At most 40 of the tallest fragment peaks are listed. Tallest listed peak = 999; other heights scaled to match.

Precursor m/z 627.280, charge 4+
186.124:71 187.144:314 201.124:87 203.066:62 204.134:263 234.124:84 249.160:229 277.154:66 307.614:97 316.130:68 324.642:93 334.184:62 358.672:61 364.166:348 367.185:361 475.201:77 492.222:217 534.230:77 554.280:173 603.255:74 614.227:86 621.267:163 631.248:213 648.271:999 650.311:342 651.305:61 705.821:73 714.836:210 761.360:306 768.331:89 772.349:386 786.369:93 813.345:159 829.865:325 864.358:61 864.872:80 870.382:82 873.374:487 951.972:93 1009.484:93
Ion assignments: 204.134 (y2+ +GK); 364.166 (y3+ +C[+57.0215]); 492.222 (y4+ +Q); 621.267 (y5+ +E); 768.331 (y6+ +F); 650.311 (y10++); 714.836 (y11++ +E); 772.349 (y12++ +D); 829.865 (y13++ +D); 873.374 (y14++ +S); 648.271 (b5+); 324.642 (b5++); 761.360 (b6+ +I); 813.345 (b13++); 186.124 (y2-H2O+); 475.201 (y4-NH3+); 603.255 (y5-H2O+); 705.821 (y11-H2O++); 864.358 (y14-H2O++); 864.872 (y14-NH3++); 631.248 (b5-NH3+); 316.130 (b5-NH3++); 234.124 (a2+); 201.124 (int. IS); 203.066 (int. SD); 534.230 (int. FRDD)
Proposed sequence: NFRDDISDDEFRDLFEQC[+57.0215]GK (0.99)
Chemical formula: C106H156N30O39S | Share of listed intensity explained: 74% | Bonds covered: 12 of 19 | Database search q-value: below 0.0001 | Protein match: Polyadenylate-binding protein (TRIADDRAFT_27786, B3S125) | Neutral mass: 2505.091 Da | Stretches of unproven order: N1-D5, F11-D13, G19-K20

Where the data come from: Sample organism: Trichoplax sp. H2. Experimental condition: material: whole animals. Digestion protease: trypsin. The instrument in this experiment was Q Exactive; ions were fragmented by HCD.